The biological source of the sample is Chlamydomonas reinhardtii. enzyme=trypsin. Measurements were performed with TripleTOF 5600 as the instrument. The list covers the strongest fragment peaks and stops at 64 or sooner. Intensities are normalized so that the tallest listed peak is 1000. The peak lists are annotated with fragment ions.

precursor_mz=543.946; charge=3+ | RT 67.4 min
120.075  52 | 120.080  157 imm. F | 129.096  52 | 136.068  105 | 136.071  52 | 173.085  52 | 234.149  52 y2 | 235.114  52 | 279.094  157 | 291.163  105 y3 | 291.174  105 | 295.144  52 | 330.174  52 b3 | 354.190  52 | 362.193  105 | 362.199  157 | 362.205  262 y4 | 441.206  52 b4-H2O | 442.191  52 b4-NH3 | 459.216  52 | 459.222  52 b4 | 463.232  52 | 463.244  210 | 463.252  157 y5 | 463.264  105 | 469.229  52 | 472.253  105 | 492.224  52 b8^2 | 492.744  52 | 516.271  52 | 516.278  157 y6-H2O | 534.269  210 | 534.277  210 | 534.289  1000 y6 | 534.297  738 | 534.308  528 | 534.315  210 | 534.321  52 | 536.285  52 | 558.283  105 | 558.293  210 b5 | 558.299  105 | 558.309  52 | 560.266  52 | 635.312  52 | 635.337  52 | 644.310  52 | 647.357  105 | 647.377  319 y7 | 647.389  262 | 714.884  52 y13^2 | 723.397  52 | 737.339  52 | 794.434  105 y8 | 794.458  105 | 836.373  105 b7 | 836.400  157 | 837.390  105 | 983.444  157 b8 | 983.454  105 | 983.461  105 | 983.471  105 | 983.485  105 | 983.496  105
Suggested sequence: SNKEVYDFLATAGSK 99%
PTMs: none; Monoisotopic mass: 1628.8046 Da; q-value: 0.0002; From protein: Aconitate hydratase, mitochondrial (CHLRE_01g042750v5, A0A2K3E7I5); Location: 187-201; Observed mass: 1628.816 Da; Order not fixed by the main ion series: S1-N2, Y6-D7, S14-K15